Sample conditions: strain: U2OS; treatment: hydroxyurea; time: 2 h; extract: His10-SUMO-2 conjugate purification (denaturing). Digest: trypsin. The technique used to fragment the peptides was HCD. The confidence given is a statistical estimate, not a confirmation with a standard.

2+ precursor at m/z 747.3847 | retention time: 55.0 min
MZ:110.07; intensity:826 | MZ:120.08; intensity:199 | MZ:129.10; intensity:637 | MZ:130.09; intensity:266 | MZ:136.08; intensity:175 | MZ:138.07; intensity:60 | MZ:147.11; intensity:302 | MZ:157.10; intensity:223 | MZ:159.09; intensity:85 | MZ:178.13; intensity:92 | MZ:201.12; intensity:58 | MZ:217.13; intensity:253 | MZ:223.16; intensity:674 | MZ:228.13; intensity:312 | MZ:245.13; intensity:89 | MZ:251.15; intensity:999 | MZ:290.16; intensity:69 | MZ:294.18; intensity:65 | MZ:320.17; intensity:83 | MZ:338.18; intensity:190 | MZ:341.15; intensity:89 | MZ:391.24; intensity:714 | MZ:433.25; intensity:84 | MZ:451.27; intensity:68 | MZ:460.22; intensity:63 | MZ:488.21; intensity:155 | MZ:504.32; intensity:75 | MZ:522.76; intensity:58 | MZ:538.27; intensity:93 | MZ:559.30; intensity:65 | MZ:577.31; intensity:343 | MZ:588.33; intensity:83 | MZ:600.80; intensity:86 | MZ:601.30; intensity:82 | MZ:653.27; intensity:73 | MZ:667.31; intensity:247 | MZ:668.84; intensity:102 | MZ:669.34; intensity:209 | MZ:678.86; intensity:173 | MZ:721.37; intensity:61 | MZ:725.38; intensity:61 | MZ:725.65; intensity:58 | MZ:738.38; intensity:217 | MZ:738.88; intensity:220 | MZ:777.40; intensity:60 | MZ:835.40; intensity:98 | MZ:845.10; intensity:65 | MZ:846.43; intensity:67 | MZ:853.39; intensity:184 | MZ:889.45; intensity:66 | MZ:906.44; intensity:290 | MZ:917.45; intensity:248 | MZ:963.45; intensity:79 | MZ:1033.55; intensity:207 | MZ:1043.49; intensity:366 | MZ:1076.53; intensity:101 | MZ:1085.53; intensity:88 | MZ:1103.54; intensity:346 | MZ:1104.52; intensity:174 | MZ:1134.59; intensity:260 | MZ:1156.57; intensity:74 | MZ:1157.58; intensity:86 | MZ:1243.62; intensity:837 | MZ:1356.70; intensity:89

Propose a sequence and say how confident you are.
HLSIHAEEWPFK 0.99

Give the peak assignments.
110.07 (imm(H)), 120.08 (imm(F)), 129.10 (y_1-H2O), 130.09 (y_1-NH3), 147.11 (y_1), 159.09 (imm(W)), 201.12 (int. LS), 217.13 (int. PF-CO), 223.16 (a_2), 245.13 (int. PF), 251.15 (b_2), 294.18 (y_2), 320.17 (b_3-H2O), 338.18 (b_3), 391.24 (y_3), 433.25 (b_4-H2O), 451.27 (b_4), 559.30 (y_4-H2O), 577.31 (y_4), 588.33 (b_5), 600.80 (b_10^2+), 678.86 (y_11^2+), 738.38 (precursor-H2O^2+), 738.88 (precursor-NH3^2+), 835.40 (y_6), 889.45 (a_8), 906.44 (y_7), 917.45 (b_8), 1043.49 (y_8), 1085.53 (b_9-H2O), 1103.54 (b_9), 1156.57 (y_9), 1157.58 (y_9 iso1), 1243.62 (y_10), 1356.70 (y_11)

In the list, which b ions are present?
b2, b3, b4, b5, b8, b9 and b10.

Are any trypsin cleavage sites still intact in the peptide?
No missed cleavages.

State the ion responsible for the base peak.
Ion b_2 is the peak at m/z 251.15: the first 2 residues (HL), charge 1+.